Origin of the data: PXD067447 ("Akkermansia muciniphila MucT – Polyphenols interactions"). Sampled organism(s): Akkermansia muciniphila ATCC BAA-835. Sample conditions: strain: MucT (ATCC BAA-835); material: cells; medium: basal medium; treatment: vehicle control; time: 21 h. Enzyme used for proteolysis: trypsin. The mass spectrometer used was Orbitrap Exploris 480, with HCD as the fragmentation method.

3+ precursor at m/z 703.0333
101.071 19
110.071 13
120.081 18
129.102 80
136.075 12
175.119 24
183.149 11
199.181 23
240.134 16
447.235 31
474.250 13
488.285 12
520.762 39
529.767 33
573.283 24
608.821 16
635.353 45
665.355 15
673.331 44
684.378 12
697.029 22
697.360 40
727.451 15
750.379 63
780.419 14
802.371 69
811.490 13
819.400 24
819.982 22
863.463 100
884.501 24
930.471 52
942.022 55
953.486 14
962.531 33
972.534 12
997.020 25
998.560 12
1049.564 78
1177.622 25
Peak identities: {"175.119": "y1 +R", "488.285": "y4 +IAE", "635.353": "y5 +F", "750.379": "y6 +D", "863.463": "y7 +L", "962.531": "y8 +V", "1049.564": "y9 +S", "1177.622": "y10 +Q", "447.235": "b3 +[Delta:H(2)C(2)]-RYT", "673.331": "b5 +PE", "802.371": "b6 +E", "930.471": "b7 +K", "529.767": "b8^2 +Q", "573.283": "b9^2 +S", "520.762": "b8-18^2", "697.029": "parent-18^3", "697.360": "parent-17^3", "101.071": "Q immonium", "120.081": "F immonium", "136.075": "Y immonium"}
Peptide call: [Delta:H(2)C(2)]-RYTPEEKQSVLDFIAER [probable]
PTMs: an acetaldehyde adduct on the N-terminus; Calculated mass: 2106.0746 Da